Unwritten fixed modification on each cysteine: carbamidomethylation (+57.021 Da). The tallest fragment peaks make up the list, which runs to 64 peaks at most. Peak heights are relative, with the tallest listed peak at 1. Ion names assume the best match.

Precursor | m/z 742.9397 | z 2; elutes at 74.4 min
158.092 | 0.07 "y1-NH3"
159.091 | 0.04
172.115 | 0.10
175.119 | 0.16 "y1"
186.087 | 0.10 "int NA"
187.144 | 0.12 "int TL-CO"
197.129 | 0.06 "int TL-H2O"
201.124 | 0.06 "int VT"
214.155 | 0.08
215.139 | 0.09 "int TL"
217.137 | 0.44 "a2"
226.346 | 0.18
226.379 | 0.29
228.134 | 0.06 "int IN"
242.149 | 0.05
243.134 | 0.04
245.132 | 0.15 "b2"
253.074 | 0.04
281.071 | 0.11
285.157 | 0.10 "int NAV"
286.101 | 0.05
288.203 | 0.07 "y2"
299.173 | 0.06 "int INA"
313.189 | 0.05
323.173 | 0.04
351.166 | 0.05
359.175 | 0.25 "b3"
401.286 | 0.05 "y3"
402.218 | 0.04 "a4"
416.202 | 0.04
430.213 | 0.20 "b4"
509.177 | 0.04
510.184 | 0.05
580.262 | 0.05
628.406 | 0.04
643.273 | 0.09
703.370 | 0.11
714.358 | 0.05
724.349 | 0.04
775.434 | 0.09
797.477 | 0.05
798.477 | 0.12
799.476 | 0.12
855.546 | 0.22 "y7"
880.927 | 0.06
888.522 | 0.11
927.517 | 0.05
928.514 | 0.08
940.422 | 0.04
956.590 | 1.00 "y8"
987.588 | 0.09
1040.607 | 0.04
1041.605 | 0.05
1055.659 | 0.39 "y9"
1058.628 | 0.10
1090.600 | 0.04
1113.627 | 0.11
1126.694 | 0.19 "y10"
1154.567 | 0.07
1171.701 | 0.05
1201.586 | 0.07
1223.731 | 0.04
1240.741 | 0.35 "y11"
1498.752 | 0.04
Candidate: MINAVTLNNLLLR - 99%
PTMs: none
Chemical formula: C65H117N19O18S
Monoisotopic mass: 1483.8545 Da
Error: +7.0 ppm
Matched intensity: 58%
Cleavages seen: 8 of 12
Protein: Unconventional myosin-Vb (MYO5B, Q9ULV0)
Location: 1688-1700
Neutral mass: 1483.865 Da
Termini: one end was not made by the enzyme

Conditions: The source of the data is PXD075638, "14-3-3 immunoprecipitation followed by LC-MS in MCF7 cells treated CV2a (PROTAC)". This one is from Homo sapiens. Recorded for this sample: strain: MCF7; material: cells; extract: pan-14-3-3 immunoprecipitation. Peptides were produced with trypsin as the protease. Instrument: Orbitrap Exploris 480 (fragmentation by HCD).